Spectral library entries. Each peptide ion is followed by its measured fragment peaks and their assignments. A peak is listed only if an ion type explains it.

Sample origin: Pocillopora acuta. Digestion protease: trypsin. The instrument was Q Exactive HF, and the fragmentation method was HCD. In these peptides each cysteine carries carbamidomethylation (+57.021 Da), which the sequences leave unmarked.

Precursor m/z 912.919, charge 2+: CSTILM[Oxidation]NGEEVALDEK
<peaks>
129.102 60 "y1-H2O"
147.113 25 "y1"
248.069 38 "b2"
258.144 23 "y2-H2O"
276.156 37 "y2"
331.107 100 "b3-H2O"
349.117 61 "b3"
391.182 38 "y3"
434.205 19 "a4"
444.191 49 "b4-H2O"
462.202 18 "b4"
504.267 30 "y4"
575.302 63 "y5"
674.367 29 "y6"
803.410 23 "y7"
932.459 15 "y8"
989.479 34 "y9"
1103.520 52 "y10"
1186.558 32 "y11-CH4SO"
1299.642 42 "y12-CH4SO"
1363.640 49 "y12"
</peaks>
Certainty: confident, 99%

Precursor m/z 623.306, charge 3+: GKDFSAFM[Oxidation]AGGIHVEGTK
<peaks>
129.102 100 "y1-H2O"
130.086 13 "y1-NH3"
147.112 25 "y1"
169.097 10 "b2-NH3"
186.123 33 "b2"
301.150 18 "b3"
305.181 16 "y3"
306.142 12 "int. FSA"
335.679 11 "y6++"
434.223 14 "y4"
533.295 17 "y5"
558.281 13 "y11++"
670.352 28 "y6"
753.356 13 "b7"
897.478 29 "y9"
1115.551 32 "y11"
1262.625 15 "y12"
</peaks>
Certainty: confident, 99%

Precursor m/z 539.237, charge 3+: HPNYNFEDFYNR
<peaks>
120.081 100 "imm F"
136.076 77 "imm Y"
175.119 26 "y1"
212.103 6 "int. PN"
235.120 21 "b2"
272.135 7 "y2-NH3"
289.162 9 "y2"
331.150 19 "b3-H2O"
349.162 7 "b3"
452.224 29 "y3"
512.220 14 "b4"
599.292 33 "y4"
608.259 15 "b5-H2O"
626.267 25 "b5"
714.320 49 "y5"
773.337 13 "b6"
825.345 11 "y6-H2O"
843.359 15 "y6"
</peaks>
Certainty: confident, 99%

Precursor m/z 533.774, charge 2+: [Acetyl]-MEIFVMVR
<peaks>
84.045 10 "imm E-H2O"
86.097 61 "imm L/I"
102.055 42 "imm E"
104.053 16 "imm M"
120.081 29 "imm F"
146.063 40 "a1"
174.058 52 "b1"
175.119 29 "y1"
215.140 14 "int. EI-CO"
219.149 5 "int. FV-CO"
231.117 5 "int. VM"
243.134 5 "int. EI"
247.144 5 "int. FV"
257.162 5 "y2-NH3"
274.188 10 "y2"
303.100 42 "b2"
378.186 5 "int. FVM"
388.201 11 "y3-NH3"
405.226 28 "y3"
416.184 9 "b3"
504.295 39 "y4"
651.365 100 "y5"
764.448 40 "y6"
875.485 6 "y7-H2O"
893.491 19 "y7"
</peaks>
Certainty: confident, 99%

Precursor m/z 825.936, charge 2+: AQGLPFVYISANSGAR
<peaks>
120.081 57 "imm F"
136.076 49 "imm Y"
175.119 24 "y1"
183.077 12 "b2-NH3"
200.103 34 "b2"
240.098 9 "b3-NH3"
257.124 61 "b3"
662.319 17 "y7"
775.406 14 "y8"
938.468 35 "y9"
1037.539 18 "y10"
1129.602 17 "b11-H2O"
1281.659 100 "y12"
</peaks>
Certainty: confident, 99%

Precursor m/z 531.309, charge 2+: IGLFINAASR
<peaks>
86.097 100 "imm L/I"
120.081 27 "imm F"
143.118 4 "a2"
171.113 10 "b2"
175.119 6 "y1"
233.165 8 "int. LF-CO"
261.160 6 "int. LF"
284.197 9 "b3"
318.181 6 "int. GLF"
333.187 3 "y3"
375.206 2 "int. FIN"
403.269 4 "a4"
404.224 3 "y4"
431.264 2 "b4"
501.244 2 "y5-NH3"
518.268 24 "y5"
631.352 28 "y6"
778.420 30 "y7"
891.505 5 "y8"
948.524 17 "y9"
</peaks>
Certainty: confident, 99%